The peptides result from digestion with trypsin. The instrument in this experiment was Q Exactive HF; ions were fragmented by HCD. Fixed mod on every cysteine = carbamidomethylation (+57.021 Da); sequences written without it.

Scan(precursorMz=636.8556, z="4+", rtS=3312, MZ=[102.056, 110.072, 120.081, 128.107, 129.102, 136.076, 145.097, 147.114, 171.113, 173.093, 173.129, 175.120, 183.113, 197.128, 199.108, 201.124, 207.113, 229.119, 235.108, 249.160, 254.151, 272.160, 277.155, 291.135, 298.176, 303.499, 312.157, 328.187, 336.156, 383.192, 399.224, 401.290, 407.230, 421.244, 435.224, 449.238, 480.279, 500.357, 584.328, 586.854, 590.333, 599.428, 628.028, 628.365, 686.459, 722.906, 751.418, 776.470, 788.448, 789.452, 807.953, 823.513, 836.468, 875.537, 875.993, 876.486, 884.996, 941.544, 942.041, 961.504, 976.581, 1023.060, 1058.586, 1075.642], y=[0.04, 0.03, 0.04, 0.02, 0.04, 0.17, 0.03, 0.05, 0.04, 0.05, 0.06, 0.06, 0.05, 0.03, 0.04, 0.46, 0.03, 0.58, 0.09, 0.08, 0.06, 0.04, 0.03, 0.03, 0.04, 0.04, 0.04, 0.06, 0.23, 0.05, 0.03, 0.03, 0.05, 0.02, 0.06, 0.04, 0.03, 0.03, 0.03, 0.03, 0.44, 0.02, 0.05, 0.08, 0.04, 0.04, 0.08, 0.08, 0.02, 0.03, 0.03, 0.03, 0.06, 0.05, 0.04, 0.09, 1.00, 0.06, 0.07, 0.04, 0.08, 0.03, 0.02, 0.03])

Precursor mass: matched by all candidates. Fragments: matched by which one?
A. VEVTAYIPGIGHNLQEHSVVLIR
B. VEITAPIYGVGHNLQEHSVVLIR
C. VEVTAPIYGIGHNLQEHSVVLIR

(A)

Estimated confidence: near certain, 99%
Interpreted peaks: y16++ 884.996 | b2 229.119 | a2 201.124 | y16+++ 590.333 | int. TAY 336.156 | imm(Y) 136.076 | y16-NH3++ 876.486 | int. AY 235.108 | int. YI-CO 249.160 | y13++ 751.418 | y17+++ iso1 628.365 | y17++ iso1 942.041 | int. VTAY 435.224 | int. VTA-H2O 254.151 | b3 328.187 | y15++ 836.468 | y17++ 941.544 | y1 175.120 | int. TA 173.093 | y17+++ 628.028 | y6 686.459 | y16-H2O++ 875.993 | imm(E) 102.056 | int. VTA 272.160 | int. GI 171.113 | y12++ 722.906 | int. TAYI 449.238 | imm(H) 110.072 | y18++ 1023.060 | y7 823.513 | int. AY-CO 207.113 | int. TA-CO 145.097 | int. YI 277.155 | y4 500.357 | y14++ 807.953 | y3 401.290 | y19++ 1058.586 | y5 599.428